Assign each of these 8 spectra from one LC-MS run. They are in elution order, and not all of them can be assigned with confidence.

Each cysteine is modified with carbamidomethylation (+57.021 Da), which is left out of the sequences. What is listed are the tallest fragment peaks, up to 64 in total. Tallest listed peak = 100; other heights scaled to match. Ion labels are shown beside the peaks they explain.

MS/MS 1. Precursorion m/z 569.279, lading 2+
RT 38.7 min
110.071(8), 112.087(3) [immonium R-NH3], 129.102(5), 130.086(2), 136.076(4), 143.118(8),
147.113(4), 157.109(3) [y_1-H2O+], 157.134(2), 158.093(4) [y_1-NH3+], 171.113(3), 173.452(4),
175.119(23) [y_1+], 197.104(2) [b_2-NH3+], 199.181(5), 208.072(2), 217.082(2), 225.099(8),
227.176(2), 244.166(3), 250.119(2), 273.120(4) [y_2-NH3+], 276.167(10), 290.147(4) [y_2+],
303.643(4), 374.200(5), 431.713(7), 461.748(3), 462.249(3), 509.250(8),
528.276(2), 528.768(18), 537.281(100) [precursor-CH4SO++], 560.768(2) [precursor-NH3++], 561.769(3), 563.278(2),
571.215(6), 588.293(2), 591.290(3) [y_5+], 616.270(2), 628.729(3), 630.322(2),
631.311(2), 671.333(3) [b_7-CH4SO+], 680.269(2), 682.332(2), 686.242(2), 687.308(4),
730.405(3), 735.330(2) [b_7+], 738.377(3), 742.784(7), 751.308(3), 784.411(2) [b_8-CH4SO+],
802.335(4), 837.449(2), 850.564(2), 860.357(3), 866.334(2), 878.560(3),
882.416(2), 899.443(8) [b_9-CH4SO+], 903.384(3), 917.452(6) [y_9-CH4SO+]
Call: RGM[Oxidation]VSGMIDR
Estimated confidence: 0.60
Lower-ranked matches: RGMVSGM[Oxidation]IDR, 0.30

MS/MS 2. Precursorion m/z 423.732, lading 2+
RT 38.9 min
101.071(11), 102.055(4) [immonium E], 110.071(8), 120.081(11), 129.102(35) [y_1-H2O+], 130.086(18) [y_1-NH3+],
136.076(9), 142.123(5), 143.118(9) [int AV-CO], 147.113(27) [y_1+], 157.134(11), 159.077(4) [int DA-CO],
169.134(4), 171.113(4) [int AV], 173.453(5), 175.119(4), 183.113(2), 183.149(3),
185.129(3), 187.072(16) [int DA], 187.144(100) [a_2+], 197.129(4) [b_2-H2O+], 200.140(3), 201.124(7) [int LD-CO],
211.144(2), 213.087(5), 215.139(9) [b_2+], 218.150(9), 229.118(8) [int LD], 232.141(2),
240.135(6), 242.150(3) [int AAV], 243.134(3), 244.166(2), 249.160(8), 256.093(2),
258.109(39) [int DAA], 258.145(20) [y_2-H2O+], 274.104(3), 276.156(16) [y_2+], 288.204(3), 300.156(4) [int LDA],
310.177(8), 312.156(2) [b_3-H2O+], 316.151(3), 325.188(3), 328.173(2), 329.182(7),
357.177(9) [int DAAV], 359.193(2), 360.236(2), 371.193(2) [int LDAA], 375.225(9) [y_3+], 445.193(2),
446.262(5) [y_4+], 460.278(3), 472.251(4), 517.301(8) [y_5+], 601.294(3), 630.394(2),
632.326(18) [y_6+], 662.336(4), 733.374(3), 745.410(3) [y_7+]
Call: TLDAAVEK
Estimated confidence: 0.99

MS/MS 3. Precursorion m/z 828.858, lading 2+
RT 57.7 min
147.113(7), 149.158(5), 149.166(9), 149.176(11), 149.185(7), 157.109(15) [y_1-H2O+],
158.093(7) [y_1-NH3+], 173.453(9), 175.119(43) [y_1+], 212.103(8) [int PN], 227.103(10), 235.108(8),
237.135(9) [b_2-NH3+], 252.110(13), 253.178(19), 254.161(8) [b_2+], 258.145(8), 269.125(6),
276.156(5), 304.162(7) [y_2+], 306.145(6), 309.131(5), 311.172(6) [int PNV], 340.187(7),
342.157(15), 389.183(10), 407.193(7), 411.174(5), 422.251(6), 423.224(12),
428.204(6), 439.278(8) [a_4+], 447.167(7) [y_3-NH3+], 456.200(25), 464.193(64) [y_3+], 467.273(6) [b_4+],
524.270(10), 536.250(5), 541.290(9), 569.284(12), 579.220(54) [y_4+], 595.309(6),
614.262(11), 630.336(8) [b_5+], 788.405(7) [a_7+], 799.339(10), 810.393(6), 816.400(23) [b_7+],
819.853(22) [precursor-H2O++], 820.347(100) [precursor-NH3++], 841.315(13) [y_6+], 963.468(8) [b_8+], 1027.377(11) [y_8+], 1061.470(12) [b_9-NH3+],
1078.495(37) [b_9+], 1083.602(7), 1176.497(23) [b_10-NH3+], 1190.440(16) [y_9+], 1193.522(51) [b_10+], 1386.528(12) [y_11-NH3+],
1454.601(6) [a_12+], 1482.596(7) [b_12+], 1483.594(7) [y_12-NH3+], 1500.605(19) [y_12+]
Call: RPNVYGEFDDCER
Estimated confidence: 0.99

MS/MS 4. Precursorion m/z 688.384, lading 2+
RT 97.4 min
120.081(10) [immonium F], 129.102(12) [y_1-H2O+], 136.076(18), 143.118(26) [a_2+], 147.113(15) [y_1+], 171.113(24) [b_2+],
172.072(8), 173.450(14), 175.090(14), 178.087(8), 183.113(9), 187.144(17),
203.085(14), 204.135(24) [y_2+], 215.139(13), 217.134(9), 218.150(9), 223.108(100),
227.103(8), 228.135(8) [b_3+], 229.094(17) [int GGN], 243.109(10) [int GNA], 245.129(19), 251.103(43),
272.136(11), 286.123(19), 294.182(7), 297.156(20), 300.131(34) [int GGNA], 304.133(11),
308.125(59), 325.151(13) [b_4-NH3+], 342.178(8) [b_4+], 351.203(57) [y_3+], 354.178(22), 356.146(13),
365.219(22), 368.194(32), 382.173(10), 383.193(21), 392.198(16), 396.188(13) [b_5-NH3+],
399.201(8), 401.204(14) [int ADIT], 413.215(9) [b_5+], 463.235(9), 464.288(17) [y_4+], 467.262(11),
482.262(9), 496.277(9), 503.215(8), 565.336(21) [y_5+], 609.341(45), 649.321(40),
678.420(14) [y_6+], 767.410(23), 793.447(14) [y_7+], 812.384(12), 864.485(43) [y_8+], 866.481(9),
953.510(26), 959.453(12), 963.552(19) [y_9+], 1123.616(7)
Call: IGGNAVADITIFGK
Estimated confidence: 0.99
Further peaks fit a co-eluting peptide: SYGISVGTPFFAK [z=2] - y_2+ 218.150, b_2+ 251.103, b_3+ 308.125, y_3+ 365.219, y_5+ 609.341, y_7+ 767.410, y_8+ 866.481, y_9+ 953.510, y_11+ 1123.616

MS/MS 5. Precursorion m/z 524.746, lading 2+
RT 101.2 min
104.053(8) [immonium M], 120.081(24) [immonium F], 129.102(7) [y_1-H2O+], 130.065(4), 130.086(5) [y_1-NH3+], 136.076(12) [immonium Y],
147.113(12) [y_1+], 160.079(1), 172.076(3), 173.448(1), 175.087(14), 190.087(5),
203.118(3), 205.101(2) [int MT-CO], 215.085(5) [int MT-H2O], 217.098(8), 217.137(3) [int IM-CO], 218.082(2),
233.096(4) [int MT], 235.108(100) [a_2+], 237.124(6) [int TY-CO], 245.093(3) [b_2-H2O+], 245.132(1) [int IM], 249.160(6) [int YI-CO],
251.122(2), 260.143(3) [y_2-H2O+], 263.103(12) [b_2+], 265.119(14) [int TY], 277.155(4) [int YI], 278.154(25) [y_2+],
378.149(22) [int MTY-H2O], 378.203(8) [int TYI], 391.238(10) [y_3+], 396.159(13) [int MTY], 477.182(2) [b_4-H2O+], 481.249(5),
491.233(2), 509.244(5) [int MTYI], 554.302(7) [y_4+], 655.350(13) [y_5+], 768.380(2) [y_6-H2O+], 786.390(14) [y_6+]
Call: DFMTYIMK
Estimated confidence: 0.99

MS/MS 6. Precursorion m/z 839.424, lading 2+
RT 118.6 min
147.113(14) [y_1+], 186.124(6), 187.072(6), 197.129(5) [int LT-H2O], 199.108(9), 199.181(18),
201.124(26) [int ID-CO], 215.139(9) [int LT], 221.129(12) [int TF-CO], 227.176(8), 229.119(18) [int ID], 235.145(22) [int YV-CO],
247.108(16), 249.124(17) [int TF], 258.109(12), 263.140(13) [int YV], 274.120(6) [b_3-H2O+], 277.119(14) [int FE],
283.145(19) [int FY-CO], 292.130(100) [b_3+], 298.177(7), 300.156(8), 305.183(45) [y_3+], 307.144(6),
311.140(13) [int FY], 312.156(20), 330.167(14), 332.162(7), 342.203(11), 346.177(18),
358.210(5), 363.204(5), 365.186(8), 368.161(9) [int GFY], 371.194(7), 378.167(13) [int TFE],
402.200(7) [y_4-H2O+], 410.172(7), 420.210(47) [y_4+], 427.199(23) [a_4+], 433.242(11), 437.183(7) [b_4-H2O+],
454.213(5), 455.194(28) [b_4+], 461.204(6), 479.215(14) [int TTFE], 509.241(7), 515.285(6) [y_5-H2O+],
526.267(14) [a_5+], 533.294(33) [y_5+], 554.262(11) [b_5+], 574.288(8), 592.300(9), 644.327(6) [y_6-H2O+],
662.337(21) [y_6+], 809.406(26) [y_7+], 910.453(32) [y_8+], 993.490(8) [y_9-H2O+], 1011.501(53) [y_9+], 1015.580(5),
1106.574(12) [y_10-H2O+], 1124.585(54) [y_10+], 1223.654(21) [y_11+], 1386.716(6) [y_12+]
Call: SGFYVLTTFEIDGTK
Estimated confidence: 0.99

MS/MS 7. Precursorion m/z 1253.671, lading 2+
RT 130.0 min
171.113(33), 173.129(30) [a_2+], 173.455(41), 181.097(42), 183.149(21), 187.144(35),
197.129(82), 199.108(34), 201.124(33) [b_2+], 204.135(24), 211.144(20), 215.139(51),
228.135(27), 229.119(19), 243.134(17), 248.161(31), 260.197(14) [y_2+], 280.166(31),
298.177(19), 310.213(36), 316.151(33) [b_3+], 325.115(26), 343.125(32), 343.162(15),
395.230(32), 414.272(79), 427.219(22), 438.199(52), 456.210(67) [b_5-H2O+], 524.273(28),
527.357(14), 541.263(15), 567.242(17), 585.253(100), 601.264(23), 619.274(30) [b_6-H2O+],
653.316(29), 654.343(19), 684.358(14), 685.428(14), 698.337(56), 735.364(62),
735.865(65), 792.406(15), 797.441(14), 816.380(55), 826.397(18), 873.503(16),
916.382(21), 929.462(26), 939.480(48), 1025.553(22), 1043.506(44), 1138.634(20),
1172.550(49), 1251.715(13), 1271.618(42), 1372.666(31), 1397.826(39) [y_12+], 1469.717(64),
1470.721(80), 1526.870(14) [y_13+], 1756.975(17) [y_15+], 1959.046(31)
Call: SIDASYIMVEPLSKEEILDLLK
Estimated confidence: 0.90

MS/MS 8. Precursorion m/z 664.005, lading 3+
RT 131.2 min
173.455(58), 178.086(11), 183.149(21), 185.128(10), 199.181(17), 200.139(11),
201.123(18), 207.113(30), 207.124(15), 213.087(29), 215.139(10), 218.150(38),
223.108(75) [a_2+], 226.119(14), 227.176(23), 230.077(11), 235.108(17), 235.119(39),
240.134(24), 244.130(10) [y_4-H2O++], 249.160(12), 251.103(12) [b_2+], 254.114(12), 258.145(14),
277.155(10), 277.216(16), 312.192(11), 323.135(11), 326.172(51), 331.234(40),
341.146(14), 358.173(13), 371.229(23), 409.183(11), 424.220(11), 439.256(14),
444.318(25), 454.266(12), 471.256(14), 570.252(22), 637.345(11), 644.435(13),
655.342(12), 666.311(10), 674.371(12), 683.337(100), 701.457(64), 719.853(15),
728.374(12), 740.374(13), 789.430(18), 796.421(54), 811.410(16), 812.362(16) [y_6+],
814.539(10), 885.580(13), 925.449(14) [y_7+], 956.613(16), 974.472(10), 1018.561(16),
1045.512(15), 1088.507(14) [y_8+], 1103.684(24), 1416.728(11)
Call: SYNPITLLYLFCDDKK
Estimated confidence: 0.85

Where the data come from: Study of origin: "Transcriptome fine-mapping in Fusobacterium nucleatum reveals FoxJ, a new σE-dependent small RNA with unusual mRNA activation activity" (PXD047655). The specimen is from Fusobacterium nucleatum subsp. nucleatum ATCC 23726. Sample details: strain: ATCC 23726; material: cells; genome: NZ_CP028109.1. The proteins had been digested by trypsin. Acquisition details: instrument Orbitrap Fusion, fragmentation HCD.